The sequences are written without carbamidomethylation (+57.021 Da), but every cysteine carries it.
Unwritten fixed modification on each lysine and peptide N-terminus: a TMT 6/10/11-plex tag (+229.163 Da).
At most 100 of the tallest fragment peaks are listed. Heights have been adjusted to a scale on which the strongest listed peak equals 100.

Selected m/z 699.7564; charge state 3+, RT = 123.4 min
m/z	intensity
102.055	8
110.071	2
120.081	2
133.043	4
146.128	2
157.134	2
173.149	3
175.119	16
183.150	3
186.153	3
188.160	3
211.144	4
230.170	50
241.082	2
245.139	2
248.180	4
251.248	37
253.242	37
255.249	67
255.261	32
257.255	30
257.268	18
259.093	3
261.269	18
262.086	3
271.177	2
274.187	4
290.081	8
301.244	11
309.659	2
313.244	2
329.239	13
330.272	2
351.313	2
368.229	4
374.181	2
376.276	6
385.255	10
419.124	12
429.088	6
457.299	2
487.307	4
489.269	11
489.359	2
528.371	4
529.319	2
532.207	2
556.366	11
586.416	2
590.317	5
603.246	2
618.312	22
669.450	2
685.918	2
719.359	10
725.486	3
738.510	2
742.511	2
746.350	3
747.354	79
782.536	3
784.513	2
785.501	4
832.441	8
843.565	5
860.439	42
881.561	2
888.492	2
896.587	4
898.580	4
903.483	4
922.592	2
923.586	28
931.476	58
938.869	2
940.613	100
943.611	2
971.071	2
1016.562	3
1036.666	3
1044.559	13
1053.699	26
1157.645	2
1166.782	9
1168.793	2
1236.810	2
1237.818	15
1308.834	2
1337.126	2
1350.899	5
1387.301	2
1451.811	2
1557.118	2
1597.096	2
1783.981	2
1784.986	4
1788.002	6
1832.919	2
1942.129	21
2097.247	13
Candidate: VCEEIAIIPTKPLR [99%]
Modifications: only the fixed ones; Calculated monoisotopic mass: 2096.2433 Da; Precursor error: +1.9 ppm; Backbone bonds with an ion: 12 of 13; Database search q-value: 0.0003; Precursor neutral mass: 2096.247 Da; Residues whose order the peaks leave open: P12-L13
Fragment annotation: 102.055 = imm(E), 133.043 = imm(C(cam)), 175.119 = y1, 183.150 = internal IP-CO, 211.144 = internal IP, 230.170 = intact tag, 241.082 = internal EE-H2O, 259.093 = internal EE, 262.086 = internal CE-CO, 271.177 = y2-NH3, 290.081 = internal CE, 301.244 = a1, 329.239 = b1, 368.229 = y3-NH3, 385.255 = y3, 419.124 = internal CEE, 489.269 = b2, 532.207 = internal CEEI, 556.366 = internal PTK, 590.317 = a3, 618.312 = b3, 669.450 = internal IPTK, 719.359 = a4, 725.486 = y4-NH3, 742.511 = y4, 747.354 = b4, 832.441 = a5, 843.565 = y5, 860.439 = b5, 903.483 = a6, 923.586 = y6-NH3, 931.476 = b6, 940.613 = y6, 1016.562 = a7, 1036.666 = y7-NH3, 1044.559 = b7, 1053.699 = y7, 1157.645 = b8, 1166.782 = y8, 1237.818 = y9, 1350.899 = y10, 2097.247 = prec

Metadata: Taxonomy: Cyprinodon variegatus. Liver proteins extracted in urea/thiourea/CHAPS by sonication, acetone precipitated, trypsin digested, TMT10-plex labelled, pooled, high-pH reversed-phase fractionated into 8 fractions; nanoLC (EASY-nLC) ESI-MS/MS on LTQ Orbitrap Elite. Conditions of this sample: run type: fraction series; material: liver; sex: male; TMT mix: 5 ethinyl estradiol 100 ng/L pools and 5 solvent control (DMSO) pools; time: 7 days exposure. Digest: trypsin. Instrument: LTQ Orbitrap Elite.